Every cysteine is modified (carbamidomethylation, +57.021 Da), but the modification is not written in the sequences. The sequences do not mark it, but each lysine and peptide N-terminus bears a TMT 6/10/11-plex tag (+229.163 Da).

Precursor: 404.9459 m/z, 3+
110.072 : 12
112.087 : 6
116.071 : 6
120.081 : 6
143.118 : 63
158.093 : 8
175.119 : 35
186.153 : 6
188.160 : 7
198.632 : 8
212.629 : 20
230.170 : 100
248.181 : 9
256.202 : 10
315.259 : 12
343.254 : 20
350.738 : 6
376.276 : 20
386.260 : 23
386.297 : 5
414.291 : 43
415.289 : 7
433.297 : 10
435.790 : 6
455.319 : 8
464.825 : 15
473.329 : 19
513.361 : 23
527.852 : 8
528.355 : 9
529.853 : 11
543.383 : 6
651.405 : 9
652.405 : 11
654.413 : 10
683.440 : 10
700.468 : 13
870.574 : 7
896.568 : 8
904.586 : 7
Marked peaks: Imm-R-NH3 112.087, y1-NH3 158.093, y1 175.119, whole tag 230.170, a1 315.259, b1 343.254, y4²⁺ 350.738, a2 386.297, b2 414.291, y6²⁺ 435.790, b3 513.361, y4-NH3 683.440, y4 700.468, y6 870.574
Proposed peptides:
  IAVPAKR | 90%
PTMs: only the fixed ones
Chemical formula: C50[13C]8H103N13[15N]2O12
Precursor mass error: +3.2 ppm
Bonds covered: 4 of 6
Protein match: Synaptopodin-2 (Synpo2, Q91YE8)
Protein positions: 666-672
Species: Mus musculus
Neutral mass: 1211.816 Da
Order taken from the database: P4-K6

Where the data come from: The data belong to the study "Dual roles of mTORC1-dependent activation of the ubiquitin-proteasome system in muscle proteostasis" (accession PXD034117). Source species: Mus musculus. Experimental condition: material: skeletal muscle. Proteins were digested with trypsin. The peptides were measured on Q Exactive HF.